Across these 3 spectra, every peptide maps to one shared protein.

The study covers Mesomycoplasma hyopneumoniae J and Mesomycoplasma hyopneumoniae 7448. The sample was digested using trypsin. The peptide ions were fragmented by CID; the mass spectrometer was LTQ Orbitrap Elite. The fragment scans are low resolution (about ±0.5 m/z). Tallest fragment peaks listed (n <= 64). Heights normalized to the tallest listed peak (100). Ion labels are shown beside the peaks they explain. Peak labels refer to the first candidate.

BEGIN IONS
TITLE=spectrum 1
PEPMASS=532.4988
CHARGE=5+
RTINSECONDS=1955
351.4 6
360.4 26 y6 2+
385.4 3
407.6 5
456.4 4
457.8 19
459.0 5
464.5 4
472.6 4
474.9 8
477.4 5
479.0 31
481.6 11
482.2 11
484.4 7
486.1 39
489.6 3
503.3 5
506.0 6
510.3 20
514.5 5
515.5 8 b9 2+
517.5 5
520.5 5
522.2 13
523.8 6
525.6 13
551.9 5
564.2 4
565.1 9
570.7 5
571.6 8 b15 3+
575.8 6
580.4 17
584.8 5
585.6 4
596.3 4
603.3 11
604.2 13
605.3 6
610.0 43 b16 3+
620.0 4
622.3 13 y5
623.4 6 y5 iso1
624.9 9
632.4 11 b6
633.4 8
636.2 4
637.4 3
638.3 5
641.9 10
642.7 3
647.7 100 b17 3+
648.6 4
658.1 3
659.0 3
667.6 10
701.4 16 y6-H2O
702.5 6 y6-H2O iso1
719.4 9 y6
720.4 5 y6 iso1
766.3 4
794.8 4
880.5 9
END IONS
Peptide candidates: {"[Gln->pyro-Glu]-QLVNHGHFLVNNKKVDIPSFQLK": 0.99}

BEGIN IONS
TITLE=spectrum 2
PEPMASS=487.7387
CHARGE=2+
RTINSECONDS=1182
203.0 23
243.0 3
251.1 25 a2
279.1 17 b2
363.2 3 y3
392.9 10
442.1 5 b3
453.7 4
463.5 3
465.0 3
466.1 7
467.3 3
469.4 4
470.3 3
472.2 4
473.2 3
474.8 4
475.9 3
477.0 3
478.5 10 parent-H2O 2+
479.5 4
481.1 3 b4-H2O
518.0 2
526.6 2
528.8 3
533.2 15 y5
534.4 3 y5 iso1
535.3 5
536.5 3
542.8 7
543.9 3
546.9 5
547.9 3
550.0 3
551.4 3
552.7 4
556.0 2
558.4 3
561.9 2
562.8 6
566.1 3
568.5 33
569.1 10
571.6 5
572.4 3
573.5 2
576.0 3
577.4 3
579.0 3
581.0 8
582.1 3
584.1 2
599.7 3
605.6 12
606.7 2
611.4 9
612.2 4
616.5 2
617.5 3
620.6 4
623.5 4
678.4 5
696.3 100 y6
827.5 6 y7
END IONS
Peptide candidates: {"FMYGLSEK": 0.99}

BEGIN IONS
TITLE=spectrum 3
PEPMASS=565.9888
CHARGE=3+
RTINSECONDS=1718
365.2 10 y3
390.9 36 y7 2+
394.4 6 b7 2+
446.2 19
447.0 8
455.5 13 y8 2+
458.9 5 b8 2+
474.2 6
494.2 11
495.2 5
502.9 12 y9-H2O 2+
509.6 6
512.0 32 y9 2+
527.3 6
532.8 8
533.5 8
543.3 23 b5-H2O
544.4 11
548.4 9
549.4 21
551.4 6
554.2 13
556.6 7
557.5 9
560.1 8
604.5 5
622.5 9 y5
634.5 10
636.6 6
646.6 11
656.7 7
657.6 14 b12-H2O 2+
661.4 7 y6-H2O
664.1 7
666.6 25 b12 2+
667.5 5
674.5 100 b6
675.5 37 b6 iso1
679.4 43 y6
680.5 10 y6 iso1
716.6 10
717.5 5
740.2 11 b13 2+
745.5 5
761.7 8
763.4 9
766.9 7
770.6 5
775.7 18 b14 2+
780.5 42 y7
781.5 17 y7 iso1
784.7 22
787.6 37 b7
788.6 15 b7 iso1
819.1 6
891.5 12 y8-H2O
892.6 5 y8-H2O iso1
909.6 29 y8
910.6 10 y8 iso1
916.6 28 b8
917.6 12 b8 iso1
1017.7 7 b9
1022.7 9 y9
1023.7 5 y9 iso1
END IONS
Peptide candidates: {"RLGFSILETGKEFAK": 0.99}

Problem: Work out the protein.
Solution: Small ribosomal subunit protein uS4 (rpsD, Q4A9B0, Mesomycoplasma hyopneumoniae).

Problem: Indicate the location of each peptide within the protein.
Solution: RLGFSILETGKEFAK (14-28), FMYGLSEK (61-68), QLVNHGHFLVNNKKVDIPSFQLK (114-136).

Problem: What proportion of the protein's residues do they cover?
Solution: Coverage = 46/205 residues = 22%.